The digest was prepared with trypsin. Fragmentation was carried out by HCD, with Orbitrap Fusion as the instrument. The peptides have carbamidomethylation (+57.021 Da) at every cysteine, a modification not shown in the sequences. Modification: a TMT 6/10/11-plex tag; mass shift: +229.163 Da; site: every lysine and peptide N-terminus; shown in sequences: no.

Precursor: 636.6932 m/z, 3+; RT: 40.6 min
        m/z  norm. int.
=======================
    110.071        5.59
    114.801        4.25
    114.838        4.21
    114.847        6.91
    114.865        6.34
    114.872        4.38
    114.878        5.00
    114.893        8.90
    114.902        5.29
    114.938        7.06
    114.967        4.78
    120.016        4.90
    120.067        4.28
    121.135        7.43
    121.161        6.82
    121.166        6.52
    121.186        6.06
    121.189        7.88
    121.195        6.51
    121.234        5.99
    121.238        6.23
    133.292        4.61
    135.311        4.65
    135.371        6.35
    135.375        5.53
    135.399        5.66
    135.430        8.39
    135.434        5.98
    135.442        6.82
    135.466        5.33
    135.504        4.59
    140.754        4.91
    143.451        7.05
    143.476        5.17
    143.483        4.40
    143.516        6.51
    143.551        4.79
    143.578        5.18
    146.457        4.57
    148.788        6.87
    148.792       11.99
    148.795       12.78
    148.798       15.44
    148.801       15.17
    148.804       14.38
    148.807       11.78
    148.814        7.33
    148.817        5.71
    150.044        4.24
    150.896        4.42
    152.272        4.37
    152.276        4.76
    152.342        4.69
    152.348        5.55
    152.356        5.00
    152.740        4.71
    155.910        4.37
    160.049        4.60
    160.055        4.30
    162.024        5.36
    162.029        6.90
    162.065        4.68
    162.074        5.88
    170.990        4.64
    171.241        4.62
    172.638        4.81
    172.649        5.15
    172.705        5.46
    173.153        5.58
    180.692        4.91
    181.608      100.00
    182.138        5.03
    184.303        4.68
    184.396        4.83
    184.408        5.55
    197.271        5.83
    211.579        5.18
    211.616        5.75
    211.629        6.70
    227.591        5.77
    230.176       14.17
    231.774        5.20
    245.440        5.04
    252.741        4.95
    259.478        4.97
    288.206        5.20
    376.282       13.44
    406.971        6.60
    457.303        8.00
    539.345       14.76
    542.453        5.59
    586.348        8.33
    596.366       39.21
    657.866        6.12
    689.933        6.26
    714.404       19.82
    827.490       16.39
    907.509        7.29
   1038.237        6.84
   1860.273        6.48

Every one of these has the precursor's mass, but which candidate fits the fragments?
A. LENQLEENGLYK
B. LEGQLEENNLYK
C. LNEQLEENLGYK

Result: C, LNEQLEENLGYK. Ion types: b and y; matched: 5 for A, 2 for B and 7 for C.

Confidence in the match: 0.99
What each peak is:
m/z 376.282: y1
m/z 457.303: b2
m/z 539.345: y2
m/z 586.348: b3
m/z 596.366: y3
m/z 714.404: b4
m/z 827.490: b5